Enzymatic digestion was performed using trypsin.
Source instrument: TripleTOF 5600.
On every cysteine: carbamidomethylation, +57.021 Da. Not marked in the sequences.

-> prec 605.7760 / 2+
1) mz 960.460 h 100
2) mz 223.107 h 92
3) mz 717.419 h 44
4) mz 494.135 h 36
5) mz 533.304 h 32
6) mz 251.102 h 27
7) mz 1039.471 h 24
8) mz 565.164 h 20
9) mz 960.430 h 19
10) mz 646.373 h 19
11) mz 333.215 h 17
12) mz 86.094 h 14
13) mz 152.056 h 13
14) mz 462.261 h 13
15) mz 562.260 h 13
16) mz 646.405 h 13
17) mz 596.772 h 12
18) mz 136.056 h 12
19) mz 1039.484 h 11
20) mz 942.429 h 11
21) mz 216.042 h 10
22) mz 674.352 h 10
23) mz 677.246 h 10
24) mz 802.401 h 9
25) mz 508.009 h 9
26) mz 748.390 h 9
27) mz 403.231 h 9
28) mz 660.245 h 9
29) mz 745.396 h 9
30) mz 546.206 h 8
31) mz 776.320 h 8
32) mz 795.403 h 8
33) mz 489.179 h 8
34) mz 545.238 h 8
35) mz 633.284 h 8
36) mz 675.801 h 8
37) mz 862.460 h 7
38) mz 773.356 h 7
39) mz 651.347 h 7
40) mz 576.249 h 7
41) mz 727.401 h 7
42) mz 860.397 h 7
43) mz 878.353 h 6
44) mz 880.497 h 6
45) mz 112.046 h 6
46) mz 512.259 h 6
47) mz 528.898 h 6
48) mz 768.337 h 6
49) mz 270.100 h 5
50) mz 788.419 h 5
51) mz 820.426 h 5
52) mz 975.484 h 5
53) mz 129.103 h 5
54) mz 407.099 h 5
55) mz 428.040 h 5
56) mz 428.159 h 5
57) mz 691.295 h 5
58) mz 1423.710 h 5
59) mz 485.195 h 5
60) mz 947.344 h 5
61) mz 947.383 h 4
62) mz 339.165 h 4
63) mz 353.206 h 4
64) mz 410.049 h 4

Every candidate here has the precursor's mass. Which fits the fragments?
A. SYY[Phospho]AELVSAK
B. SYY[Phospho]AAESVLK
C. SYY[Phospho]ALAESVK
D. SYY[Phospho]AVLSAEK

C, which is SYY[Phospho]ALAESVK. The matched b and y ions number 7 for A, 7 for B, 9 for C and 7 for D.

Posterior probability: 99%
Assigned peaks: 86.09 -> imm L/I, 129.10 -> y1-H2O, 216.04 -> imm Y(ph), 223.11 -> a2, 251.10 -> b2, 333.22 -> y3, 428.16 -> internal Y[Phospho]AL, 462.26 -> y4, 494.14 -> b3, 533.30 -> y5, 562.26 -> y9++, 565.16 -> b4, 596.77 -> parent-H2O++, 646.37 -> y6, 660.25 -> b5-H2O, 717.42 -> y7, 878.35 -> b7, 942.43 -> y8-H2O, 947.34 -> b8-H2O, 960.43 -> y8